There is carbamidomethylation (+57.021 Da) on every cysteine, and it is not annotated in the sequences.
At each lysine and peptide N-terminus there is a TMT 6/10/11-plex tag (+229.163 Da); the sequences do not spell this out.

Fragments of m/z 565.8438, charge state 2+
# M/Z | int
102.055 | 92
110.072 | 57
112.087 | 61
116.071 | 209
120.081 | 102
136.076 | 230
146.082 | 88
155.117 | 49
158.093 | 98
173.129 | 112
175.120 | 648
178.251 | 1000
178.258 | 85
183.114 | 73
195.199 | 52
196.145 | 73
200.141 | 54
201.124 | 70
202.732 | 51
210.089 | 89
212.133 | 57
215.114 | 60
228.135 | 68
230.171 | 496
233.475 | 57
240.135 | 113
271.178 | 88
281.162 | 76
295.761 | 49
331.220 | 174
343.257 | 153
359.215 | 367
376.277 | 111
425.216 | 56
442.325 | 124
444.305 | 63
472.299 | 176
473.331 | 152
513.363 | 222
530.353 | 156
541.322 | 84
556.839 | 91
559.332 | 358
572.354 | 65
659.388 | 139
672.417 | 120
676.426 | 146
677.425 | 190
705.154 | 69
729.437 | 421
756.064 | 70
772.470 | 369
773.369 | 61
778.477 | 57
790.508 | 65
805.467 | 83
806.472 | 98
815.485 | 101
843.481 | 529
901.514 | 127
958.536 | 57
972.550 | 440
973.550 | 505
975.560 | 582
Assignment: EISLGNIR
P(correct): 99%
Could also be: none
Chemical formula: C46[13C]4H88N13[15N]O15
Calculated monoisotopic mass: 1129.6658 Da
Error: +6.4 ppm
Bond coverage: 7 of 7
Source protein: CRISPR-associated exonuclease Cas4 (Dhaf_3932, B8FSF9)
Taxon: Desulfitobacterium hafniense
Order not fixed by the main ion series: none
What each peak is: y1 at 175.120, y5 at 572.354, y6 at 659.388, y7 at 772.470, b1 at 359.215, b2 at 472.299, b3 at 559.332, b4 at 672.417, b5 at 729.437, b6 at 843.481, y1-NH3 at 158.093, y2-NH3 at 271.178, b3-H2O at 541.322, a1 at 331.220, a2 at 444.305, a6 at 815.485, p-H2O^2 at 556.839, imm(E) at 102.055, imm(R-NH3) at 112.087, intact tag at 230.171

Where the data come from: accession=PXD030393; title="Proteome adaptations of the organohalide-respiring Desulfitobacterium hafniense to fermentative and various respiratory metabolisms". Sample species: Desulfitobacterium hafniense DCB-2. The proteins were cleaved with trypsin. Acquired on Orbitrap Fusion Lumos with HCD.